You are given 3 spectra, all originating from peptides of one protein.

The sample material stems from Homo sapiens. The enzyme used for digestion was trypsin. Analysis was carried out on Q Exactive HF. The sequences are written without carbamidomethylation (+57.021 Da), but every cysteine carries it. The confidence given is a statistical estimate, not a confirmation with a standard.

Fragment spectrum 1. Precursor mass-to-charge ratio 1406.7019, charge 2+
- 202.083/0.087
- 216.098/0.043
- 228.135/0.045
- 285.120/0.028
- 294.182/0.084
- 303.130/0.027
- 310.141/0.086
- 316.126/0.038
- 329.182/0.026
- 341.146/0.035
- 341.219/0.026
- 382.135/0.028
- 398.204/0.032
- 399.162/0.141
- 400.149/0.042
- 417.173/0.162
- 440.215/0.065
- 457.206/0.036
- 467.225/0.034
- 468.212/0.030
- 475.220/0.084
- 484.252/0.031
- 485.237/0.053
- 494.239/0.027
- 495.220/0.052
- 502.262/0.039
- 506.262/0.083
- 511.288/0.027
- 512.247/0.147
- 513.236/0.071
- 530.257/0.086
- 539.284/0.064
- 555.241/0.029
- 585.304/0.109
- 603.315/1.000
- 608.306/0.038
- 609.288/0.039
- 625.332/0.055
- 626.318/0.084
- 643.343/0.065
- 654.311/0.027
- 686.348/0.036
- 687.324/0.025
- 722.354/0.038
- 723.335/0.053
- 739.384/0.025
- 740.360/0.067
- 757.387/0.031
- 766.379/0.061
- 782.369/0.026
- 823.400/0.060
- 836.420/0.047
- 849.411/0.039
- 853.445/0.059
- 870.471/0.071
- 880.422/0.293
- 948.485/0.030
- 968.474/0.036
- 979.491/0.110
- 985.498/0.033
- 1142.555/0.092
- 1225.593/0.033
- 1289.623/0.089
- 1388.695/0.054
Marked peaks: b(2) at 202.083, internal-NT at 216.098, internal-LN at 228.135, internal-SNT-H2O at 285.120, y(2) at 294.182, internal-SNT at 303.130, internal-PPD at 310.141, b(3) at 316.126, internal-NTL at 329.182, internal-PEN at 341.146, internal-LLN at 341.219, b(4)-H2O at 399.162, b(4)-NH3 at 400.149, b(4) at 417.173, internal-NLDP at 440.215, internal-PPDF at 457.206, a(5) at 502.262, y(4) at 506.262, b(5)-H2O at 512.247, b(5)-NH3 at 513.236, b(5) at 530.257, internal-PENVV at 539.284, y(5)-H2O at 585.304, y(5) at 603.315, b(6)-H2O at 625.332, b(6)-NH3 at 626.318, b(6) at 643.343, internal-PENVVF at 686.348, b(7)-NH3 at 740.360, b(7) at 757.387, y(6) at 766.379, y(7) at 823.400, b(8)-NH3 at 853.445, b(8) at 870.471, y(8) at 880.422, b(9)-NH3 at 968.474, y(9) at 979.491, b(9) at 985.498, y(10) at 1142.555, y(11) at 1289.623, y(12) at 1388.695
First choice: NSNTLLNLDPENVVFYVGGYPPDFK, secure, 99%

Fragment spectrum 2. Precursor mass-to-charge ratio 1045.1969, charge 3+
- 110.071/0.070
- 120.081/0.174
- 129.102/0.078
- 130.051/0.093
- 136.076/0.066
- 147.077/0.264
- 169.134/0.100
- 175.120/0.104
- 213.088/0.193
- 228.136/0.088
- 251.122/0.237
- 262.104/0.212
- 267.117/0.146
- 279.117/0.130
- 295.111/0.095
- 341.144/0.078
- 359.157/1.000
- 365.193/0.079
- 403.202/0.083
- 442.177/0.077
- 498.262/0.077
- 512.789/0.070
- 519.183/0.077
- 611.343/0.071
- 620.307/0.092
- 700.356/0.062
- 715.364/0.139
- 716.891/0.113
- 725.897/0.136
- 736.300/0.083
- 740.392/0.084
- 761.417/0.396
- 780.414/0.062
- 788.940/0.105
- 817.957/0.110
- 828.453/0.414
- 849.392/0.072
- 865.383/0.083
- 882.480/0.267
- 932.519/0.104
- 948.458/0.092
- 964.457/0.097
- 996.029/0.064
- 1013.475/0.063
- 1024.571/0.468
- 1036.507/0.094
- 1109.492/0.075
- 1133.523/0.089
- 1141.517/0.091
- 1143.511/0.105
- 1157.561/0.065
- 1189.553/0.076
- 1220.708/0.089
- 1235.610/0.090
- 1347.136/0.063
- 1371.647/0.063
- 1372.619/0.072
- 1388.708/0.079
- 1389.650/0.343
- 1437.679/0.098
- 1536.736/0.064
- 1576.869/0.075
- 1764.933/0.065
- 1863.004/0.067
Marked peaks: imm H at 110.071, y(1)-NH3 at 130.051, y(1) at 147.077, internal-PD at 213.088, b(2) at 228.136, y(2) at 262.104, y(3)-H2O at 341.144, y(3) at 359.157, b(3) at 365.193, b(9)²⁺ at 512.789, y(4) at 519.183, internal-PVTEAL at 611.343, b(6) at 715.364, b(13)-H2O²⁺ at 716.891, b(13)²⁺ at 725.897, b(14)²⁺ at 761.417, b(15)²⁺ at 817.957, b(7) at 828.453, b(16)²⁺ at 882.480, b(9) at 1024.571, y(11) at 1143.511, b(17) at 1863.004
First choice: NIHVNHIPVPVTEALEVQGPVSLNGCPDQ, secure, 99%

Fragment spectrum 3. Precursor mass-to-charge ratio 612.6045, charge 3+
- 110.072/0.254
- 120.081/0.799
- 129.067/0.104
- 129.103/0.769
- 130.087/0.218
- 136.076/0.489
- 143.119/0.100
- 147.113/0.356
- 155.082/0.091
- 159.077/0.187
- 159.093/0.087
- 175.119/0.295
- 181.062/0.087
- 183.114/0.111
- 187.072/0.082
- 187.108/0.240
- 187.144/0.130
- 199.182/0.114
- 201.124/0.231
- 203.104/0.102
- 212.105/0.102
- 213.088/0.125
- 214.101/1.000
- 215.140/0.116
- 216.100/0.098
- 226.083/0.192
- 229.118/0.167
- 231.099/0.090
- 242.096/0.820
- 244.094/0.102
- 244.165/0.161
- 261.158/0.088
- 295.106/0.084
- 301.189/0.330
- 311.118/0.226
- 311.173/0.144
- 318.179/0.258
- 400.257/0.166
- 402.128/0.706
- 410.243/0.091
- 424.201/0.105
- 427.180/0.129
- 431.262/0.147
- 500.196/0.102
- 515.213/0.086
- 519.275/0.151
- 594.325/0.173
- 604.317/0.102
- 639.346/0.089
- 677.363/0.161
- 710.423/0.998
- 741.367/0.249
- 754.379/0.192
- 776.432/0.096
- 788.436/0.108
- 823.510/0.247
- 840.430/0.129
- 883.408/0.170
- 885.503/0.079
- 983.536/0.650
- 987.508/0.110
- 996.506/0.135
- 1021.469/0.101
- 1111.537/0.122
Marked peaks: imm F at 120.081, y(1)-H2O at 129.103, y(1)-NH3 at 130.087, imm Y at 136.076, y(1) at 147.113, a(2) at 216.100, b(2)-H2O at 226.083, b(2) at 244.094, y(2) at 261.158, y(3) at 318.179, y(4) at 431.262, y(5) at 594.325, y(6)-CH4SO at 677.363, y(6) at 741.367, y(7)-CH4SO at 776.432, y(7) at 840.430, y(8) at 987.508
First choice: ENGGTENM(ox)FVM(ox)YLGNK, secure, 99%

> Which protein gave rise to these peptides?
Laminin subunit alpha-3 (LAMA3, Q16787).